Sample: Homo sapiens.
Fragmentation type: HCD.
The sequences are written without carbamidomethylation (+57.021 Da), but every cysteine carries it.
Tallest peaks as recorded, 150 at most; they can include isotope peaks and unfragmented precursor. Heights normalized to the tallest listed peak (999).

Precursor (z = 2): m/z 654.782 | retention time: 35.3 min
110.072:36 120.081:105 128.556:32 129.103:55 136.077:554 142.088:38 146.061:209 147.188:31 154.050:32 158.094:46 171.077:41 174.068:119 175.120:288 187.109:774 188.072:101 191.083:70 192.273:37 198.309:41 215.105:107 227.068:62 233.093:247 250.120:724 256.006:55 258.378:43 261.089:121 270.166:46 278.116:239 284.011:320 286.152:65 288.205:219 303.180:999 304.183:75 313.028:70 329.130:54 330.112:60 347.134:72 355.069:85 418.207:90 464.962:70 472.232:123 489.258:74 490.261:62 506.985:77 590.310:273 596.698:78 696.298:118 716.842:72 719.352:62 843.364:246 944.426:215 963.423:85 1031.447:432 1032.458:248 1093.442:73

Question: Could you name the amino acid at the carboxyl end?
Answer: It is arginine (R).

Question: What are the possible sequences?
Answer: NYSTFYDDQR - 0.99

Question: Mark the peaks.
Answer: 303.18 -> y2, 250.12 -> a2, 136.08 -> immonium Y, 1031.45 -> y8, 175.12 -> y1, 1032.46 -> y8 isotope, 843.36 -> y6, 278.12 -> b2, 944.43 -> y7, 261.09 -> b2-NH3, 696.30 -> y5, 120.08 -> immonium F, 418.21 -> y3, 304.18 -> y2 isotope, 347.13 -> b3-H2O, 286.15 -> y2-NH3, 158.09 -> y1-NH3